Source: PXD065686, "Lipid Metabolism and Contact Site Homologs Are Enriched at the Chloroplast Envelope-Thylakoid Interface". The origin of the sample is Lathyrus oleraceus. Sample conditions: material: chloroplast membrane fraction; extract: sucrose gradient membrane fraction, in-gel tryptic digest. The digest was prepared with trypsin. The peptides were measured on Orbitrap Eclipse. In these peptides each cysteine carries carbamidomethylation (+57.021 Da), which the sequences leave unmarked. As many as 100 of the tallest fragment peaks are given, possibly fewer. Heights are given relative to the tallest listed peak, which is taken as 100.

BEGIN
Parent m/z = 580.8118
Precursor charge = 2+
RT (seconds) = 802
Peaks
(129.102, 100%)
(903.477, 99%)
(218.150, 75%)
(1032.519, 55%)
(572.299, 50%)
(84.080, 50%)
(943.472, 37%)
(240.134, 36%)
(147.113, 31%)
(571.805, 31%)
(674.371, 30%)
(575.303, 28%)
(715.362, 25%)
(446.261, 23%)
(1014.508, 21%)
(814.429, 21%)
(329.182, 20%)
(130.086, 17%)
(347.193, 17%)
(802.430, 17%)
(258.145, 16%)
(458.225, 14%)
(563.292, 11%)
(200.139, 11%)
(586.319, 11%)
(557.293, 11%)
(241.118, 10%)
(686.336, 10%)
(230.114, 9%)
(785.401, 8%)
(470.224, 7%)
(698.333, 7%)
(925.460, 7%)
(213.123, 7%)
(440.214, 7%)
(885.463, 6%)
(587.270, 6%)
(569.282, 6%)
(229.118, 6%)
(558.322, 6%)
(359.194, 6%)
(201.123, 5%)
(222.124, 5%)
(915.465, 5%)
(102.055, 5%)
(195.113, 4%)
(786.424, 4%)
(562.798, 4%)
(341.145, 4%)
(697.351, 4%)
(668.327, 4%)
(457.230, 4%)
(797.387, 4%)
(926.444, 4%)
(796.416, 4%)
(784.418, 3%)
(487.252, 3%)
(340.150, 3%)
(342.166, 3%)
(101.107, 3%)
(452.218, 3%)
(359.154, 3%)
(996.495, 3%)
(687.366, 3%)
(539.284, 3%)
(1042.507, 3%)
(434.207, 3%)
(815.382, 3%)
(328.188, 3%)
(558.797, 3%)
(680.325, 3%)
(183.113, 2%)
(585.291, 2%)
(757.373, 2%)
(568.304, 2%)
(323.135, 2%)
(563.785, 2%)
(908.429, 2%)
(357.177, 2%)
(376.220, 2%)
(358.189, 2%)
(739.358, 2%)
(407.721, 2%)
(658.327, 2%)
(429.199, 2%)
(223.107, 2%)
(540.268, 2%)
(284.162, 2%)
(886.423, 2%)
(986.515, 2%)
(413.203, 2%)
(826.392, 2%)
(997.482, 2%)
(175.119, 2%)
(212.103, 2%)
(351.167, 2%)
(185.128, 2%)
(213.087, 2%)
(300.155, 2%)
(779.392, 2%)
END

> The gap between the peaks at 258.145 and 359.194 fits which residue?
The peaks are 101.049 apart, matching threonine (T) with residue mass 101.048.

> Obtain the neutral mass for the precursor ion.
1159.609 Da. Working: subtract the proton mass 1.00728 from the m/z, then multiply by 2.

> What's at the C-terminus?
Lysine, i.e. K.

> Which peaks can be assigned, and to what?
147.113: y1 +K
218.150: y2 +A
347.193: y3 +E
446.261: y4 +V
575.303: y5 +E
674.371: y6 +V
802.430: y7 +Q
903.477: y8 +T
1032.519: y9 +E
258.145: b2 +KE
359.194: b3 +T
487.252: b4 +Q
586.319: b5 +V
715.362: b6 +E
358.189: b6^2
814.429: b7 +V
407.721: b7^2
943.472: b8 +E
1014.508: b9 +A
129.102: y1-H2O
130.086: y1-NH3
200.139: y2-H2O
201.123: y2-NH3
329.182: y3-H2O
557.293: y5-H2O
784.418: y7-H2O
785.401: y7-NH3
885.463: y8-H2O
240.134: b2-H2O
241.118: b2-NH3
342.166: b3-NH3
470.224: b4-NH3
568.304: b5-H2O
697.351: b6-H2O
698.333: b6-NH3
796.416: b7-H2O
925.460: b8-H2O
926.444: b8-NH3
996.495: b9-H2O
997.482: b9-NH3
101.107: a1
558.322: a5
687.366: a6
986.515: a9
571.805: precursor-H2O^2
572.299: precursor-NH3^2
212.103: internal-TQ-H2O
229.118: internal-VE
230.114: internal-TQ
300.155: internal-VEA
328.188: internal-VEV
341.145: internal-ETQ-H2O
357.177: internal-QVE
359.154: internal-ETQ
429.199: internal-EVEA
457.230: internal-VEVE
458.225: internal-ETQV
84.080: imm(K-NH3)
102.055: imm(E)

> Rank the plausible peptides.
KETQVEVEAK (prob. 0.99)

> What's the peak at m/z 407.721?
That's b7^2 at m/z 407.721, in other words the first 7 residues (KETQVEV), charge 2+.

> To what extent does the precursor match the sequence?
Using the theoretical m/z of 580.8115, one obtains an error of +0.5 ppm.